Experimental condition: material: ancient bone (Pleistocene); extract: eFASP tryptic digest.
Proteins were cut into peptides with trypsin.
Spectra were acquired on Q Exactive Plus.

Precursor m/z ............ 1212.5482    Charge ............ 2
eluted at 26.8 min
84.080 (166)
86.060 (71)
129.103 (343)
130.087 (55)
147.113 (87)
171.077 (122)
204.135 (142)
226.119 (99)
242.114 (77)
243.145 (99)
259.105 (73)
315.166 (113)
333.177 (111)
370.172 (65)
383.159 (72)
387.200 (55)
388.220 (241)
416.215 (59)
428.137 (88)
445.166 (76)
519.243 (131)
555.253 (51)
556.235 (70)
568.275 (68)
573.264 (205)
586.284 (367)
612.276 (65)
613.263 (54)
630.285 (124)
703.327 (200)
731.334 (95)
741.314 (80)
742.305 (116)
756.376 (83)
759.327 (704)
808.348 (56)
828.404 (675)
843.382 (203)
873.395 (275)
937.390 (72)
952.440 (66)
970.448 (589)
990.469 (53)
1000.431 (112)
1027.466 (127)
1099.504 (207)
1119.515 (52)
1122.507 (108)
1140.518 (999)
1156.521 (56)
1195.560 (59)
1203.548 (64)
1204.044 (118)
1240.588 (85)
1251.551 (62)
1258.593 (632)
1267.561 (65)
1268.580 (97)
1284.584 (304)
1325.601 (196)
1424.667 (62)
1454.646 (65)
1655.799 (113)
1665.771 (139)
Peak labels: y1 147.11 | y2 204.14 | y3 333.18 | y5 519.24 | y7 703.33 | y9 873.40 | y10 970.45 | y11 1027.47 | y12 1140.52 | y13 1268.58 | y14 1325.60 | y15 1424.67 | y18 1665.77 | y21++ 990.47 | y24++ 1119.52 | b5 445.17 | b6 573.26 | b7 630.29 | b8 759.33 | b11 1000.43 | b12 1099.50 | b13 1156.52 | b14 1284.58 | b16 1454.65 | y1-H2O 129.10 | y1-NH3 130.09 | y3-H2O 315.17 | y10-H2O 952.44 | y12-H2O 1122.51 | y13-NH3 1251.55 | b5-NH3 428.14 | b6-H2O 555.25 | b6-NH3 556.24 | b7-H2O 612.28 | b7-NH3 613.26 | b8-H2O 741.31 | b8-NH3 742.31 | b14-NH3 1267.56 | a8 731.33 | prec-H2O++ 1203.55 | prec-NH3++ 1204.04 | int. P(ox)G 171.08 | int. QP(ox) 242.11 | int. NK 243.15 | int. SGN 259.11 | int. SGNK 387.20 | immonium K-NH3 84.08
Suggested sequence: GESGNKGEP(ox)GAVGQP(ox)GPP(ox)GPSGEEGK
Match confidence: 70%
Precursor neutral mass: 2423.082 Da